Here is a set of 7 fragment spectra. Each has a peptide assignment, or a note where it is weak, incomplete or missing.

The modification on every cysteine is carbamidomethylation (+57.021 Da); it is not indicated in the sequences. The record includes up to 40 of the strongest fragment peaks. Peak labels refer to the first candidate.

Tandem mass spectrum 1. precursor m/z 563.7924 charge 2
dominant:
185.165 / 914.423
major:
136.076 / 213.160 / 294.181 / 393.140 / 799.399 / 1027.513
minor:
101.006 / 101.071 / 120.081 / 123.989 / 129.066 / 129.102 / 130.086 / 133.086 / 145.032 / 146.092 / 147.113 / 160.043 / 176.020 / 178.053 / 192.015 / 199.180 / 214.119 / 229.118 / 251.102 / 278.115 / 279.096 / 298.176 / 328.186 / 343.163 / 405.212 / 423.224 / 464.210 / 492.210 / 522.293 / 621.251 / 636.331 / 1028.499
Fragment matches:
immonium F	120.081
y1-H2O	129.102
y1-NH3	130.086
immonium Y	136.076
y1	147.113
a2	185.165
b2	213.160
int. NV	214.119
int. LD	229.118
int. DY-CO	251.102
int. YN	278.115
int. DY	279.096
y2	294.181
b3	328.186
int. NVE	343.163
int. DYN	393.140
y3-H2O	405.212
y3	423.224
int. DYNV	492.210
y4	522.293
y5	636.331
y6	799.399
y7	914.423
y8	1027.513
Hits: {"VLDYNVEFK": "99%"}
Chemical formula: C53H79N11O16
Mass error: -0.3 ppm
Order taken from the database: none

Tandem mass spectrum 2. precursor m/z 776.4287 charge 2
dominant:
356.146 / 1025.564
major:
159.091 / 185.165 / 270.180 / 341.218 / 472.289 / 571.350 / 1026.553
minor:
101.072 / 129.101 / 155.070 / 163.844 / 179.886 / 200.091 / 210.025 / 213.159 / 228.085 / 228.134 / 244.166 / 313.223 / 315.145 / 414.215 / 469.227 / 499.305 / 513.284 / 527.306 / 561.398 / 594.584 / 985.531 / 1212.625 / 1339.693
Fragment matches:
immonium W	159.091
a2	185.165
b2	213.159
int. VGA	228.134
b3	270.180
a4	313.223
int. GAW	315.145
b4	341.218
int. VGAW	414.215
y4	472.289
a5	499.305
y9 2+	513.284
b5	527.306
y5	571.350
y9	1025.564
y12	1339.693
Hits: {"IVGAWPLEDVPLSR": "90%"}
Chemical formula: C72H114N18O20
Mass error: -1.8 ppm
Order taken from the database: I1-V2, P6-D9, P11-R14

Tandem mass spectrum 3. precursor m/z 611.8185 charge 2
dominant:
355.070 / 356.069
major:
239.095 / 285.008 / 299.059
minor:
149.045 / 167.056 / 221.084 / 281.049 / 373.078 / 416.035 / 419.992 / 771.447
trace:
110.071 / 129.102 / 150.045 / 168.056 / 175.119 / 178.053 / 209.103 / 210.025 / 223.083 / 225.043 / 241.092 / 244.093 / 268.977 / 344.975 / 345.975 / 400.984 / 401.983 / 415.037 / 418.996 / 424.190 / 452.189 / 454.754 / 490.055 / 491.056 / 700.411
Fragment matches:
immonium H	110.071
y1	175.119
b3	244.093
a5	424.190
b5	452.189
y9 2+	454.754
y7	700.411
y8	771.447
Hits: {"GGEAHAAALAAQR": "90%"}
Chemical formula: C50H83N19O17
Mass error: +0.8 ppm
Order taken from the database: G1-E3, A7-Q12

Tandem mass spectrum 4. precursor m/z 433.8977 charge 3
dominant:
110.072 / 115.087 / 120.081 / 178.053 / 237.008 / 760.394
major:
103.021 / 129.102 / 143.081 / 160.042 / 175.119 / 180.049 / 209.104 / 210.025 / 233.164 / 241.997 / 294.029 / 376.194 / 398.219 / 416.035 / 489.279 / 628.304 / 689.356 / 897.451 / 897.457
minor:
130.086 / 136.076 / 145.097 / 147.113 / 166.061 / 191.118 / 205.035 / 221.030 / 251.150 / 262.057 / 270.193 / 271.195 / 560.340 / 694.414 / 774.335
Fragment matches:
immonium H	110.072
a2	115.087
immonium F	120.081
b2	143.081
y1	175.119
int. HA	209.104
int. IH	251.150
y3	376.194
int. FIH	398.219
y4	489.279
y6	689.356
y7	760.394
y8	897.451
Hits: {"AAFIHAAEISNR": "99%"}
Chemical formula: C57H90N18O17
Mass error: -1.4 ppm
Order taken from the database: F3-I4, A7-E8, S10-N11

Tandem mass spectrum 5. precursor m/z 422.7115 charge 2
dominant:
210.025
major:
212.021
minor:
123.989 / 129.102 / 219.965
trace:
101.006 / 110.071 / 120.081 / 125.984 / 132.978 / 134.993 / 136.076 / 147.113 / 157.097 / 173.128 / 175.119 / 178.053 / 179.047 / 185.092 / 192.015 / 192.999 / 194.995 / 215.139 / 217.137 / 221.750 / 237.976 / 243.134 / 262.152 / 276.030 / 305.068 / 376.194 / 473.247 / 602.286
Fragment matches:
y1	175.119
a2	215.139
b2	243.134
y4	376.194
y5	473.247
y6	602.286
Hits: {"LEEPSGGR": "90%"}
Chemical formula: C34H57N11O14
Mass error: -0.2 ppm
Order taken from the database: L1-E2, S5-G7

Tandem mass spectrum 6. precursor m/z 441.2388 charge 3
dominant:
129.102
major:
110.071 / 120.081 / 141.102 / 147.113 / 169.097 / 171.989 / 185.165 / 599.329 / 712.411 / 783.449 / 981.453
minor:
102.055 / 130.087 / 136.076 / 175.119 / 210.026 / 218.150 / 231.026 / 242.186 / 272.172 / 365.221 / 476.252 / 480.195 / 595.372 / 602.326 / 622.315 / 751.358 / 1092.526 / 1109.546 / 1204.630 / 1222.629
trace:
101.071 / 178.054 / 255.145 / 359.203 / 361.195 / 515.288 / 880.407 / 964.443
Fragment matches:
immonium Q	101.071
immonium E	102.055
immonium F	120.081
y1-H2O	129.102
y1-NH3	130.087
y1	147.113
a2	185.165
y2	218.150
y3	365.221
y4-NH3	476.252
y5	622.315
y6	751.358
y7	880.407
y8	981.453
y9-NH3	1092.526
y9	1109.546
y10-H2O	1204.630
y10	1222.629
Hits: {"VLKTEEEQFAK": "99%"}
Chemical formula: C59H96N14O20
Mass error: +1.5 ppm
Order taken from the database: E7-Q8

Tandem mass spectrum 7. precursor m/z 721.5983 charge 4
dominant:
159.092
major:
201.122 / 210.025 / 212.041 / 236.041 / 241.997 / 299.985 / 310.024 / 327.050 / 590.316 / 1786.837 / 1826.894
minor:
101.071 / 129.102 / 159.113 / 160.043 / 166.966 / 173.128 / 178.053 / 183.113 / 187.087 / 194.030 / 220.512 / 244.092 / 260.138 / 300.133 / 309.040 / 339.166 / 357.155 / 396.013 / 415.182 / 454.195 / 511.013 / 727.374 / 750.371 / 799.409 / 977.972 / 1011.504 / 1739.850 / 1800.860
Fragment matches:
immonium Q	101.071
a2	201.122
b3-H2O	339.166
b4-H2O	454.195
y17 2+	977.972
y15	1739.850
y16	1826.894
Hits: {"EVQDEGATVQSSEDRAPNTLTTHLER": "60%"}

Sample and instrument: Digestion protease: trypsin. The instrument was Orbitrap Fusion. The peak lists were processed by MaxQuant, which moves fragments of known charge to their 1+ m/z.